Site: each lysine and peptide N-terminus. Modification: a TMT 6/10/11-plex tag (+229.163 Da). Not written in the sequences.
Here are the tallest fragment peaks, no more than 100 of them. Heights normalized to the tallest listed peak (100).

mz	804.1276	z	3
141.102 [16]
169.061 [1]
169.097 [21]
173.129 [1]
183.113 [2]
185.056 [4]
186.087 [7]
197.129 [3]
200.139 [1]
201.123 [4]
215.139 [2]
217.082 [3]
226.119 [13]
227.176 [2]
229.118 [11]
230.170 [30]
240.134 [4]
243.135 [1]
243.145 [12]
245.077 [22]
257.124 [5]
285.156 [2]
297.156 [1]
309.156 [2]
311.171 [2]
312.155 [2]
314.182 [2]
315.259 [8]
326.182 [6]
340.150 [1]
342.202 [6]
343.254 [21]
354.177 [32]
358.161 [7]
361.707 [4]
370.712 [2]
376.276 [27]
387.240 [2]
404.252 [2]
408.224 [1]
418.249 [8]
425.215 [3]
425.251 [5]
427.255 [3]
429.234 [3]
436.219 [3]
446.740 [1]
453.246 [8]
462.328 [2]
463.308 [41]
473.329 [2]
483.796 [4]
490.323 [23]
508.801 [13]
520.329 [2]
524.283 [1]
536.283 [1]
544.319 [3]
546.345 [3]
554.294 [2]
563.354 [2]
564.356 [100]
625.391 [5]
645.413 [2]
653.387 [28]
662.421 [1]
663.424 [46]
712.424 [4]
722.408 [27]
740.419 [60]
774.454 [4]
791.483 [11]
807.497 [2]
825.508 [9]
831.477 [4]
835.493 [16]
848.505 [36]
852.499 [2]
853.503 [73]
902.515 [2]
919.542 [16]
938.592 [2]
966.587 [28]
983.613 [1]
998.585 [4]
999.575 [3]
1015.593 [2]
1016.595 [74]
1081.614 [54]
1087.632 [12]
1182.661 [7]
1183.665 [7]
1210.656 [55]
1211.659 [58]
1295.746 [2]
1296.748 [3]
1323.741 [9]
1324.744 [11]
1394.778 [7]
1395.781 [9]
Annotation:
376.276: y1
463.308: y2
564.356: y3
663.424: y4
791.483: y5
848.505: y6
919.542: y7
1016.595: y8
508.801: y8++
1087.632: y9
544.319: y9++
343.254: b1
490.323: b2
653.387: b3
740.419: b4
853.503: b5
966.587: b6
1081.614: b7
1210.656: b8
1323.741: b9
1394.778: b10
546.345: y3-H2O
645.413: y4-H2O
774.454: y5-NH3
387.240: y5-H2O++
831.477: y6-NH3
902.515: y7-NH3
998.585: y8-H2O
999.575: y8-NH3
722.408: b4-H2O
835.493: b5-H2O
315.259: a1
462.328: a2
625.391: a3
712.424: a4
825.508: a5
938.592: a6
1182.661: a8
1295.746: a9
141.102: int AP-CO
169.097: int AP
173.129: int SL-CO
183.113: int SL-H2O
186.087: int GQ
201.123: int SL
215.139: int EI-CO
217.082: int DE-CO
226.119: int PAG
227.176: int LL
229.118: int LD
240.134: int APA
243.135: int EI
245.077: int DE
257.124: int AGQ
285.156: int GQV
297.156: int APAG
340.150: int LDE-H2O
342.202: int LLD
354.177: int PAGQ
358.161: int LDE
429.234: int SLLD
453.246: int PAGQV
554.294: int PAGQVT
230.170: whole tag
1183.665: a8 M+1
1211.659: b8 M+1
1296.748: a9 M+1
1324.744: b9 M+1
1395.781: b10 M+1
What it could be:
1. IFYSLLDEIAPAGQVTSK: 99%
Calculated mass: 2409.3561 Da
Error: +2.0 ppm
Bond coverage: 17 of 17
Organism: Drosophila melanogaster
Neutral mass: 2409.361 Da
Residues the ladder does not order: none

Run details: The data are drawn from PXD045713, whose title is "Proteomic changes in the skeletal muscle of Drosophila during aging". Sample species: Drosophila melanogaster. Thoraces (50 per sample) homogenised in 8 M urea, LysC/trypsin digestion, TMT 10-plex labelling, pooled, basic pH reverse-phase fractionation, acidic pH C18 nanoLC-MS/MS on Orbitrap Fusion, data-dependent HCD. Cleaved with trypsin. Instrument = Orbitrap Fusion; fragmentation = HCD.